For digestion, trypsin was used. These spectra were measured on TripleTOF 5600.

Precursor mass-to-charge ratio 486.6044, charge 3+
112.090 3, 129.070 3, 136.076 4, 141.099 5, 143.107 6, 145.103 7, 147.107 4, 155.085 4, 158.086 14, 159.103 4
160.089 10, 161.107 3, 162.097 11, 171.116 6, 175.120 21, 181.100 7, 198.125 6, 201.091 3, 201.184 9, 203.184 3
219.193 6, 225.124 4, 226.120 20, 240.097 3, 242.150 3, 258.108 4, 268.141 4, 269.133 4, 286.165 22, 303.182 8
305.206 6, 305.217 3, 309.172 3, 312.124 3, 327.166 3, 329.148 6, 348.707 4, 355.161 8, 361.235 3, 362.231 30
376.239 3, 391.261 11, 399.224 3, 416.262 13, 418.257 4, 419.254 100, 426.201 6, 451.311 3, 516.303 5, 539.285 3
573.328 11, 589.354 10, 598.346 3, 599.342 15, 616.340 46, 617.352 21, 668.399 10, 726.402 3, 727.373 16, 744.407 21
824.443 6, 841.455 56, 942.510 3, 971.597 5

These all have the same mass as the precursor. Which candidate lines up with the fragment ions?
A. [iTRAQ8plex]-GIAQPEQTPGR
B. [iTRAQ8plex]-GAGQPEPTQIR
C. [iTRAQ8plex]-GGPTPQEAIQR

Chosen: C ([iTRAQ8plex]-GGPTPQEAIQR). Match counts for b and y ions: 2 for A, 3 for B and 11 for C.

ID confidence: 99%
Peak labels: 175.120 = y1 +R; 303.182 = y2 +Q; 416.262 = y3 +I; 616.340 = y5 +EA; 744.407 = y6 +Q; 841.455 = y7 +P; 942.510 = y8 +T; 362.231 = b1 +[iTRAQ8plex]-G; 419.254 = b2 +G; 516.303 = b3 +P; 617.352 = b4 +T; 726.402 = y6-H2O; 727.373 = y6-NH3; 599.342 = b4-H2O; 824.443 = b6-H2O; 391.261 = a2; 198.125 = internal PQ-CO; 226.120 = internal PQ; 240.097 = internal QE-H2O; 242.150 = internal IQ; 258.108 = internal QE; 327.166 = internal TPQ; 329.148 = internal QEA; 355.161 = internal PQE; 426.201 = internal PQEA; 539.285 = internal PQEAI